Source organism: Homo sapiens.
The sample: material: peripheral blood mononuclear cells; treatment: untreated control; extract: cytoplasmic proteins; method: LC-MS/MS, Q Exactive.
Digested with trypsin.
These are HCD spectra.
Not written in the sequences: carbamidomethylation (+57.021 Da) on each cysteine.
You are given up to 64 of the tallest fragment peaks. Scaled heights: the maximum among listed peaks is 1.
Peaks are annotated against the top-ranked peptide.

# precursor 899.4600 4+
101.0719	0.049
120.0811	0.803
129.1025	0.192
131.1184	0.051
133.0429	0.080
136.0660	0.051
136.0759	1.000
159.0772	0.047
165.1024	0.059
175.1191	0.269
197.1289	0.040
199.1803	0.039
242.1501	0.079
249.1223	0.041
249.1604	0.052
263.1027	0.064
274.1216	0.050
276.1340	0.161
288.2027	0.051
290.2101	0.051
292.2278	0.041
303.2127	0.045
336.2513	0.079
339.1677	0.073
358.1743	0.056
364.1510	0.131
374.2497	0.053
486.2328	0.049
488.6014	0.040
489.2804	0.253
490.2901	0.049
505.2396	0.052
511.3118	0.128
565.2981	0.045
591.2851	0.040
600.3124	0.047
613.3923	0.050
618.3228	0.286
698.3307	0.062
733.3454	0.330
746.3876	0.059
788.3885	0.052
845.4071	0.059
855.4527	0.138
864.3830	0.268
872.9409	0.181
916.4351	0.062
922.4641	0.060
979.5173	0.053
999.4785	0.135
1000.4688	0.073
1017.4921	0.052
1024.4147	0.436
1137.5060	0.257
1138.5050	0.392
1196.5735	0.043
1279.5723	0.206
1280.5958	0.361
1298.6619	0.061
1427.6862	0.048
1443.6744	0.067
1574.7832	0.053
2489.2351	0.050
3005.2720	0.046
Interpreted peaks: 101.0719 immonium Q, 120.0811 immonium F, 133.0429 immonium C(cam), 136.0759 immonium Y, 159.0772 int. SA, 175.1191 y1, 242.1501 int. LQ, 274.1216 int. LC, 276.1340 b2, 303.2127 y2, 358.1743 int. QSAA, 364.1510 int. EAY, 374.2497 y3, 505.2396 b5, 511.3118 y4, 600.3124 b6-H2O, 618.3228 b6, 746.3876 b8, 855.4527 y7, 872.9409 y15 2+, 922.4641 y16 2+, 1298.6619 y11, 1427.6862 y12, 1574.7832 y13
Peptide: FQSAAIGALQEASEAYLVGLFEDTNLCAIHAKR picked at isotope +1 (prob. 0.90)
PTMs: only the fixed ones
Elemental formula: C159H249N43O50S
Source protein: Histone H3.3 (H3-3A, P84243)
Residues: 85-117
Organism: Homo sapiens
Neutral mass: 3593.811 Da (M+1 peak)